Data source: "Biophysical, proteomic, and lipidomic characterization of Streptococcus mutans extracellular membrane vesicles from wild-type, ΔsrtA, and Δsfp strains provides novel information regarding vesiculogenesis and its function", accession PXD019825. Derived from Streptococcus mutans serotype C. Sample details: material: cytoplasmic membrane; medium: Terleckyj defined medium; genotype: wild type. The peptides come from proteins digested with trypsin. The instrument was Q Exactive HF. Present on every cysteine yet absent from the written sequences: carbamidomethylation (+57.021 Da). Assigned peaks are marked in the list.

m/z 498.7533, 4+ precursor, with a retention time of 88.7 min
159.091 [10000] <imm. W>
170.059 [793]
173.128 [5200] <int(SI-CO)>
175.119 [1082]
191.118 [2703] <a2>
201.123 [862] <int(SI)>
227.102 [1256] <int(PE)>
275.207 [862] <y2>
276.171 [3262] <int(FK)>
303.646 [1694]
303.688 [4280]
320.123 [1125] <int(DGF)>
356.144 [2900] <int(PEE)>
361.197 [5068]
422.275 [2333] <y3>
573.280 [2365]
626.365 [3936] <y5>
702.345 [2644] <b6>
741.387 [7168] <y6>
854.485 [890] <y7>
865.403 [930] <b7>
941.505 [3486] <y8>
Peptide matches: {"AFKPEEYWSIDGFFKK": "99%"}
Share of listed intensity explained: 76%
Backbone bonds with an ion: 8 of 15
Species: Streptococcus mutans
Precursor neutral mass: 1990.984 Da
Residues the ladder does not order: A1-E6, G12-F13